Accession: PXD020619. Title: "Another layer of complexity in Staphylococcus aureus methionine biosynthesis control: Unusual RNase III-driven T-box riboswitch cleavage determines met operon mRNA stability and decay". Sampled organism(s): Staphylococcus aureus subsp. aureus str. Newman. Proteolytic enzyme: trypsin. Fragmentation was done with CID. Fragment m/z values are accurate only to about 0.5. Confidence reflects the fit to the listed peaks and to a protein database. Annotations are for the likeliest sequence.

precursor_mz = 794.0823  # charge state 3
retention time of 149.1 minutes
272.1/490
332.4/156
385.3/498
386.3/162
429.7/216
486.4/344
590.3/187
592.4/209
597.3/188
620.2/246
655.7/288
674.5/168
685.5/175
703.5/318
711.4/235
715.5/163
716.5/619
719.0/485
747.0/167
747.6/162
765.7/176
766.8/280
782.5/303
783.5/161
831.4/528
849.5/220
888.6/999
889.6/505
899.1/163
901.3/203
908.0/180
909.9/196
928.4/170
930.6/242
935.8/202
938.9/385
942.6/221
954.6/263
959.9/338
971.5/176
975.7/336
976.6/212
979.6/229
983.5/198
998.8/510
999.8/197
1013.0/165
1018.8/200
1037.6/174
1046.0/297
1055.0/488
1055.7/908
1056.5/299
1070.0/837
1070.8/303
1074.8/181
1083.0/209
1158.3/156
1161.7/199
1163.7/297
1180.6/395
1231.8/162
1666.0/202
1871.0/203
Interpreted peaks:
m/z 272.1: y2
m/z 385.3: y3
m/z 386.3: y3 isotope
m/z 590.3: b11(2+)
m/z 592.4: y11-18(2+)
m/z 703.5: b13(2+)
m/z 711.4: y13(2+)
m/z 716.5: y6
m/z 747.0: b14(2+)
m/z 766.8: b15-18(2+)
m/z 831.4: y7
m/z 888.6: y8
m/z 889.6: y8 isotope
m/z 908.0: b18-18(2+)
m/z 938.9: y17(2+)
m/z 942.6: b9-17
m/z 975.7: y9
m/z 976.6: y9 isotope
m/z 998.8: b19(2+)
m/z 1046.0: b20-18(2+)
m/z 1055.0: b20(2+)
m/z 1161.7: b11-18
Top candidate: GYNAVNQIVGYLLSGDPAYIPR (fairly confident)
Mods: none
Monoisotopic mass: 2379.2223 Da
Precursor mass error: +1.2 ppm
Cleavages seen: 9 of 21
Protein match: UPF0297 protein NWMN_1518 (NWMN_1518, A6QHF8)
Position in protein: 35-56
Observed mass: 2379.225 Da